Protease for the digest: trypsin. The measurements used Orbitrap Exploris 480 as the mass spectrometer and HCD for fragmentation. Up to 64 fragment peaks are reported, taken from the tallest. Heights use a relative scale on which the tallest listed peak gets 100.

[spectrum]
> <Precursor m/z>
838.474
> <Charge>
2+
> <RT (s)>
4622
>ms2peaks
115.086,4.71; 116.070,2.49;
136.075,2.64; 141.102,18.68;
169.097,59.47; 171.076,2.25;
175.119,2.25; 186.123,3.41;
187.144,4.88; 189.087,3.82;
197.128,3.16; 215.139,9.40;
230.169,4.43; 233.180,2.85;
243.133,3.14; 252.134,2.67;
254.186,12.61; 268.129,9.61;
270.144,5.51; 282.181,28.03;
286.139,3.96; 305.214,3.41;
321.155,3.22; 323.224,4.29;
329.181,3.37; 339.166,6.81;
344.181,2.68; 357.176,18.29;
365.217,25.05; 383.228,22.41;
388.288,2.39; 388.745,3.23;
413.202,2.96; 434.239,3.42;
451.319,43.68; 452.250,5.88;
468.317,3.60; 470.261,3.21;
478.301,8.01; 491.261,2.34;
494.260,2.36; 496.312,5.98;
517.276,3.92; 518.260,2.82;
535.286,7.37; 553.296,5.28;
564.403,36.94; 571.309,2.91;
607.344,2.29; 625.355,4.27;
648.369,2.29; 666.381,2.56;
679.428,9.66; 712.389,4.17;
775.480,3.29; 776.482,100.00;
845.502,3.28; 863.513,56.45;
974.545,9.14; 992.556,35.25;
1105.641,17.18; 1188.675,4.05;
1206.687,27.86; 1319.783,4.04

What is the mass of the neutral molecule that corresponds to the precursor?
The expression (m/z − 1.00728) × 2 evaluates to 1674.933 Da.

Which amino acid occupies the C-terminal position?
K (lysine).

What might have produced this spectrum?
{"STPAITLESPDIK(tmtpro)": "99%"}

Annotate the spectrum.
  141.102 internal-PA-CO
  169.097 internal-PA
  171.076 b2-H2O
  187.144 internal-IT-CO
  189.087 b2
  197.128 internal-IT-H2O
  215.139 internal-IT
  243.133 internal-LE
  252.134 internal-TPA-H2O
  268.129 b3-H2O
  270.144 internal-TPA
  282.181 internal-PAI
  286.139 b3
  305.214 cleaved tag
  329.181 a4
  339.166 b4-H2O
  344.181 internal-TLE
  357.176 b4
  383.228 internal-TPAI
  413.202 internal-SPDI
  451.319 y1
  452.250 b5-H2O
  470.261 b5
  496.312 internal-PAITL
  553.296 b6-H2O
  564.403 y2
  571.309 b6
  625.355 internal-PAITLE
  666.381 b7-H2O
  679.428 y3
  776.482 y4
  845.502 y5-H2O
  863.513 y5
  974.545 y6-H2O
  992.556 y6
  1105.641 y7
  1188.675 y8-H2O
  1206.687 y8
  1319.783 y9

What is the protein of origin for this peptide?
NADH-cytochrome b5 reductase 3 (CYB5R3, P00387), residues 30 to 42.

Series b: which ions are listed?
b2, b3, b4, b5 and b6.

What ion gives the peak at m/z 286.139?
The ion b3 gives the peak at m/z 286.139; it corresponds to the first 3 residues (STP), charge 1+.